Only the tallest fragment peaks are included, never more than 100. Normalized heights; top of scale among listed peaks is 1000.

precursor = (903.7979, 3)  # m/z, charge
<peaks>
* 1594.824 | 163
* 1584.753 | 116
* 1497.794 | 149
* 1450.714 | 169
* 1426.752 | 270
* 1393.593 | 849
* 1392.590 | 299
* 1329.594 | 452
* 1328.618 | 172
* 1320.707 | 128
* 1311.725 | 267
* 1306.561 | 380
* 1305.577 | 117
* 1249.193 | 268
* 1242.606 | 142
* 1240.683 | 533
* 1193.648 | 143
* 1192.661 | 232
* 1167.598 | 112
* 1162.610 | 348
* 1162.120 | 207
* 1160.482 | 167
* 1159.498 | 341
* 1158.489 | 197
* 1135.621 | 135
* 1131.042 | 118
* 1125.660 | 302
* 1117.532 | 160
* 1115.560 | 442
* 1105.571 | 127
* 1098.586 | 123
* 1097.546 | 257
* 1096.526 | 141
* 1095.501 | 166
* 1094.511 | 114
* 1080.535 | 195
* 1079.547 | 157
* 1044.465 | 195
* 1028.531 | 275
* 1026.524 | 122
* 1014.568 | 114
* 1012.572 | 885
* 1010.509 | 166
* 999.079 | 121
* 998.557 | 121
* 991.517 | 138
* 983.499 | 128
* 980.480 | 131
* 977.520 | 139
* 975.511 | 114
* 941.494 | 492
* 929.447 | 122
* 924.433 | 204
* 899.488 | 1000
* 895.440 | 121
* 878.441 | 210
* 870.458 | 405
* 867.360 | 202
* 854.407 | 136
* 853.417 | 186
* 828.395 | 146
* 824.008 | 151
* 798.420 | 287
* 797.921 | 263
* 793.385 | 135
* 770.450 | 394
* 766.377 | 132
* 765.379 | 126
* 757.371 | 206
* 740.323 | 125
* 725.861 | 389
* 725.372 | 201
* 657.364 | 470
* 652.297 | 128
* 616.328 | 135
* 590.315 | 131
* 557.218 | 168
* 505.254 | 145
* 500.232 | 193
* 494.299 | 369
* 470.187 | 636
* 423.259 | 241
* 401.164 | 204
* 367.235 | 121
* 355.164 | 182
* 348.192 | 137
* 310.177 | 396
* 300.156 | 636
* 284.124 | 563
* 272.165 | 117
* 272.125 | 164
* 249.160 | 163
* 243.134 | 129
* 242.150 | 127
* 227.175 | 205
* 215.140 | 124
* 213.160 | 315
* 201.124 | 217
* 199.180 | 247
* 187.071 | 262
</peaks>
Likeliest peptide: AAEEVKELASSPADADLLELYALYK [almost certain]
PTMs: none | Chemical formula: C122H193N27O42 | Calculated mass: 2708.3796 Da | Intensity explained: 47% | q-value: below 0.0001 | From protein: ACB domain-containing protein (103315286, A0A7M7H649) | Location: 10-34 | Precursor neutral mass: 2708.372 Da
Assigned peaks:
272.125,b3
284.124,int PAD
300.156,int ADL
310.177,y2
348.192,int LYA
355.164,int PADA
401.164,b4
423.259,y3
470.187,int PADAD
494.299,y4
500.232,b5
657.364,y5
757.371,b7
770.450,y6
797.921,y14++
798.420,y14++ M+1
870.458,b8
899.488,y7
941.494,b9
1010.509,b10-H2O
1012.572,y8
1028.531,b10
1097.546,b11-H2O
1105.571,y20++
1115.560,b11
1125.660,y9
1240.683,y10
1311.725,y11
1426.752,y12
1497.794,y13
1584.753,b16
1594.824,y14

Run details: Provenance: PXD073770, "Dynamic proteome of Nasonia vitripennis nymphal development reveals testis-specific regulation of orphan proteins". The analysed material came from Nasonia vitripennis. Peptides were produced with trypsin as the protease. These spectra were measured on Q Exactive HF.